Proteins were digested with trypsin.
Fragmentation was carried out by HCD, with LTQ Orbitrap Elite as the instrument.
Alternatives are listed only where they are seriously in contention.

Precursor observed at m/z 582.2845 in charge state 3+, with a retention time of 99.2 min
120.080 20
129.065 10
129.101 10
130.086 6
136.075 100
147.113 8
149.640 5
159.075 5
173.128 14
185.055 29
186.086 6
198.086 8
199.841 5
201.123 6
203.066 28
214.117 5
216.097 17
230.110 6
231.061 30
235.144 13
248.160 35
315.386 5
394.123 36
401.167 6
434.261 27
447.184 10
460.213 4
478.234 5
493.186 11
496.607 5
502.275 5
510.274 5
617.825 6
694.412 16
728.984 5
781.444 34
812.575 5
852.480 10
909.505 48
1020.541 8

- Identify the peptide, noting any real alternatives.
  DDYVNTQGASLFSVTK, confident

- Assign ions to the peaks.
  m/z 120.08: immonium F
m/z 129.07: GA internal
m/z 129.10: y_1-H2O
m/z 130.09: y_1-NH3
m/z 136.08: immonium Y
m/z 147.11: y_1
m/z 159.08: AS internal
m/z 173.13: SL-CO internal
m/z 186.09: QG internal
m/z 198.09: NT-H2O internal
m/z 201.12: SL internal
m/z 203.07: a_2
m/z 214.12: VN internal
m/z 216.10: NT internal
m/z 231.06: b_2
m/z 248.16: y_2
m/z 394.12: b_3
m/z 434.26: y_4
m/z 510.27: y_10-H2O++
m/z 617.83: y_12-H2O++
m/z 694.41: y_6
m/z 781.44: y_7
m/z 852.48: y_8
m/z 909.51: y_9
m/z 1020.54: y_10-NH3

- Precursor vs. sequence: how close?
  The calculated m/z equals 582.2845; accordingly, the error equals +0.1 ppm.

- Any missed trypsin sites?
  Zero.

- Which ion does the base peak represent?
  Assignment for m/z 136.075: immonium Y, i.e. the immonium ion of tyrosine.

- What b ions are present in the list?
  b2 and b3.